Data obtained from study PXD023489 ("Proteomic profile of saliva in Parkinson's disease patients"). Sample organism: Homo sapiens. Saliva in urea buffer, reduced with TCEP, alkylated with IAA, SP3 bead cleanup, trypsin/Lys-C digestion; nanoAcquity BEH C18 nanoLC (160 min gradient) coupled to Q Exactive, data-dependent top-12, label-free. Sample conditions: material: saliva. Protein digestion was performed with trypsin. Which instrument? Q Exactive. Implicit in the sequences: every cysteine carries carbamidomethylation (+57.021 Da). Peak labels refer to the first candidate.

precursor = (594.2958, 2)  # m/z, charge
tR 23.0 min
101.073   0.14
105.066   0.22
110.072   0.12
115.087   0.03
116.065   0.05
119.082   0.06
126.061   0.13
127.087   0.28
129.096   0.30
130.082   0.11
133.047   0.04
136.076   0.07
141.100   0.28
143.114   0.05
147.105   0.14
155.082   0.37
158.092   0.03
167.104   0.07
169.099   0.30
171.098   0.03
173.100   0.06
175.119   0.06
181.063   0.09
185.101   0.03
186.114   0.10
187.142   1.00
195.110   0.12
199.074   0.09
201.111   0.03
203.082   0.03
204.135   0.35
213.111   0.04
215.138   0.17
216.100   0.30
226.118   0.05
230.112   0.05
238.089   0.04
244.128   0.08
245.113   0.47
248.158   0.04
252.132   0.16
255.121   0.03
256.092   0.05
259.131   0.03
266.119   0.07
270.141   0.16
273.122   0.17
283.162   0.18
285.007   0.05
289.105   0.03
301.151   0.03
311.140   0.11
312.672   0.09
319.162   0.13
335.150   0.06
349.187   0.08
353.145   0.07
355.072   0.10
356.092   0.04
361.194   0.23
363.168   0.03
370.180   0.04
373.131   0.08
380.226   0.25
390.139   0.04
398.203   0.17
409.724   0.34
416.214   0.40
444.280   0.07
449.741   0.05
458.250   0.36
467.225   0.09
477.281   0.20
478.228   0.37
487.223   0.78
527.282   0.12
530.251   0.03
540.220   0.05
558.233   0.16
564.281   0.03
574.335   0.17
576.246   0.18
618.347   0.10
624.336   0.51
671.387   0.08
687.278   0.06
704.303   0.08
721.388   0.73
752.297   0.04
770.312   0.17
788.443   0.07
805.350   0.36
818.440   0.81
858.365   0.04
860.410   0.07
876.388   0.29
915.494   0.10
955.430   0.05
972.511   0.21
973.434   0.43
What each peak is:
mz,ion
187.14,a2
487.22,y9++
973.43,y9
416.21,y4
805.35,y7
204.14,y2
876.39,y8
576.25,y5
215.14,b2
398.20,y4-H2O
558.23,y5-H2O
319.16,y3
704.30,y6
687.28,y6-NH3
955.43,y9-H2O
301.15,y3-H2O
Peptide candidates:
- TLPATQCPDGK [0.90]
Calculated mass: 1186.5652 Da
Error: +9.9 ppm
Share of listed intensity explained: 29%
Bond coverage: 8 of 10
Termini: one end was not made by the enzyme